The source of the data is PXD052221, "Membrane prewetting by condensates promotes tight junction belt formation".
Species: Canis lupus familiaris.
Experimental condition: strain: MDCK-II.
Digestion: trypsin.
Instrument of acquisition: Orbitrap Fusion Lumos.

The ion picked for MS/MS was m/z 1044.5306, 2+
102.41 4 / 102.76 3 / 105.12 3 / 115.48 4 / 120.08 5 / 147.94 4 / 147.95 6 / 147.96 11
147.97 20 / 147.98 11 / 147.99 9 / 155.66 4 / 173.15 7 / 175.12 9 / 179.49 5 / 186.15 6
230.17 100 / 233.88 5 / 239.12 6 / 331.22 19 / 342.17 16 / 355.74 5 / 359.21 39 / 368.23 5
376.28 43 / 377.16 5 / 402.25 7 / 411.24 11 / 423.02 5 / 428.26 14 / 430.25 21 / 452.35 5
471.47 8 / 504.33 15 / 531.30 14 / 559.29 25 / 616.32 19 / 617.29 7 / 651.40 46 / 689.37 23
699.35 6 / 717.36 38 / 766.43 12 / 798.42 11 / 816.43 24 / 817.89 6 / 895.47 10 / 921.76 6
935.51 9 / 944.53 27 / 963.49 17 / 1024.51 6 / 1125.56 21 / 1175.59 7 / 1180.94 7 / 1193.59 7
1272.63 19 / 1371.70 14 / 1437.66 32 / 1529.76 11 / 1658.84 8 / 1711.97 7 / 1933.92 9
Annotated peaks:
m/z 120.08: imm(F)
m/z 230.17: tag ion
m/z 331.22: a1
m/z 359.21: b1
m/z 376.28: y1
m/z 402.25: a2
m/z 430.25: b2
m/z 504.33: y2
m/z 531.30: a3
m/z 559.29: b3
m/z 616.32: b4
m/z 651.40: y3
m/z 689.37: a5
m/z 699.35: b5-18
m/z 717.36: b5
m/z 766.43: y4
m/z 798.42: b6-18
m/z 816.43: b6
m/z 895.47: y5
m/z 935.51: a7
m/z 963.49: b7
m/z 1024.51: y6
m/z 1125.56: y7
m/z 1193.59: b9
m/z 1272.63: y8
m/z 1371.70: y9
m/z 1437.66: b11
m/z 1529.76: y11
Putative peptide: [+229.1629]-EAEGTVFTEEDFQK[+229.1629]
Assignment confidence: almost certain, 99%
Elemental formula: C87[13C]8H144N18[15N]2O32
Mass error: +0.1 ppm
Explained intensity: 69%
Bonds covered: 13 of 13
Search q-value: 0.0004
Measured neutral mass: 2087.047 Da
Order taken from the database: none